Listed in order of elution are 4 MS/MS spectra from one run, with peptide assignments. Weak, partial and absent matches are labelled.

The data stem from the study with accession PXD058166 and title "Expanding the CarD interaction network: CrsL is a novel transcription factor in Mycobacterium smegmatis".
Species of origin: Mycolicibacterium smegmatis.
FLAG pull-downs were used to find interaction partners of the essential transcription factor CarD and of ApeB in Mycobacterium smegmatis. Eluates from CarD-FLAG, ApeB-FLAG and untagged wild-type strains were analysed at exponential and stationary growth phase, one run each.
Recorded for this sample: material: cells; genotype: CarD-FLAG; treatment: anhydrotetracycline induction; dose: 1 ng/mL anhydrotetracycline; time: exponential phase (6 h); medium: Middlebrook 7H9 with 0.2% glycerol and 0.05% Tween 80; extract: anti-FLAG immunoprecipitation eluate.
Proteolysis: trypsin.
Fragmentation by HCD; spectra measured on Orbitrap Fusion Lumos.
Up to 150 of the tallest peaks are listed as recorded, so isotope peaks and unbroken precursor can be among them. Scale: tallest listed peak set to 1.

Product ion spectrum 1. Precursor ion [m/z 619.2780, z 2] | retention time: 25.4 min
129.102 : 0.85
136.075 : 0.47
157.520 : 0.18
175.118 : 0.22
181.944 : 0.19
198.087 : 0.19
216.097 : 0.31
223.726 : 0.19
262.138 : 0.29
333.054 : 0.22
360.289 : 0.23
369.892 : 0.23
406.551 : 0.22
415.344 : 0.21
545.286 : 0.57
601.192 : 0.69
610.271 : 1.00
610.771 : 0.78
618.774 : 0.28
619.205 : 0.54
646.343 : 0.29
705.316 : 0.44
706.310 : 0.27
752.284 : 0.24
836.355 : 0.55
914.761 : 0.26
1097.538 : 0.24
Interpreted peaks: [(175.118, "y1"), (545.286, "y4"), (705.316, "y5"), (836.355, "y6"), (216.097, "b2"), (198.087, "b2-H2O"), (610.271, "precursor-H2O^2+"), (610.771, "precursor-H2O^2+ M+1")]
Best candidate: QSSVMC(cam)PIC(cam)R (confidence 98%)
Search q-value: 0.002

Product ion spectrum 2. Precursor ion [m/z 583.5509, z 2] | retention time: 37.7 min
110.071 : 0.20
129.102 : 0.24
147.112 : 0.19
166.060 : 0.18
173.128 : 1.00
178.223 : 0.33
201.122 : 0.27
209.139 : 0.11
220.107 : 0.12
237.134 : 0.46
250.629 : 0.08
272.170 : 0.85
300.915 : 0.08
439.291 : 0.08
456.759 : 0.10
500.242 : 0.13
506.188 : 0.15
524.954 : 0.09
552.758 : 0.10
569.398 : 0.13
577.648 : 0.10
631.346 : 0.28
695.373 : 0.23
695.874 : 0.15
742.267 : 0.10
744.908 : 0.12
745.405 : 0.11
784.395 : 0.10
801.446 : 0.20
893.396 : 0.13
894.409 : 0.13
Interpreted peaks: -
Best candidate: unidentified

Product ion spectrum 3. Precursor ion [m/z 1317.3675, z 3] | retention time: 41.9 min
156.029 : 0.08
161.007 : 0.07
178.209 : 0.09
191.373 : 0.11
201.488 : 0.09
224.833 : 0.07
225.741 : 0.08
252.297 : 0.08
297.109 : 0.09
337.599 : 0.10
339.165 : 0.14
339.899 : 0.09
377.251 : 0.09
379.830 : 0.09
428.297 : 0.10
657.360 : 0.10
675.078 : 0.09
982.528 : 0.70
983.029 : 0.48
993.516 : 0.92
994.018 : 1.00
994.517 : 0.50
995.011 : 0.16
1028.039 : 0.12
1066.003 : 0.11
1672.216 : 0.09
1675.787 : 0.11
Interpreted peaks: -
Best candidate: not identified

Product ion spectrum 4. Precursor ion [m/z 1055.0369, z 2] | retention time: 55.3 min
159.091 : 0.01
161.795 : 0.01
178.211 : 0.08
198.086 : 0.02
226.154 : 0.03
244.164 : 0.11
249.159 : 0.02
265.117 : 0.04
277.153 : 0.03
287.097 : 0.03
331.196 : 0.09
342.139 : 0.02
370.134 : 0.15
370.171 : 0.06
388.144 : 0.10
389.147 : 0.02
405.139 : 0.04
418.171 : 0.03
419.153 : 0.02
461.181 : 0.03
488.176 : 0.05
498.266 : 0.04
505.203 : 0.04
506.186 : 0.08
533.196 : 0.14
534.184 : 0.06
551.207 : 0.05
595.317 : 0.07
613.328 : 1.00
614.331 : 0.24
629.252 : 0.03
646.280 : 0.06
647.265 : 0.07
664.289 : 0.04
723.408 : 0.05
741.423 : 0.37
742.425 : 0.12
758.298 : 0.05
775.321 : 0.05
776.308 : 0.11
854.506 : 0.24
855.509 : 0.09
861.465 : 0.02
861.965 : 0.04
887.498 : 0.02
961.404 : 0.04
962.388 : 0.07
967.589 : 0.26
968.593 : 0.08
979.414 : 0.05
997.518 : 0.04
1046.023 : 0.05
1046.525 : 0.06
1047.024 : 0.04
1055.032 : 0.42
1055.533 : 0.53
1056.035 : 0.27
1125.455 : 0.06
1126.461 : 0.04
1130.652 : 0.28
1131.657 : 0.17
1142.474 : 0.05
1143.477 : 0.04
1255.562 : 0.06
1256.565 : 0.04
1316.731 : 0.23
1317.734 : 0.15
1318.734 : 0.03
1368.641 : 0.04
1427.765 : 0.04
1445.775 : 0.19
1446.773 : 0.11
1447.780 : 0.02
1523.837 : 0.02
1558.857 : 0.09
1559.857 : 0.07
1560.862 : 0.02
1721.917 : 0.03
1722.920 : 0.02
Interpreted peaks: -
Best candidate: unknown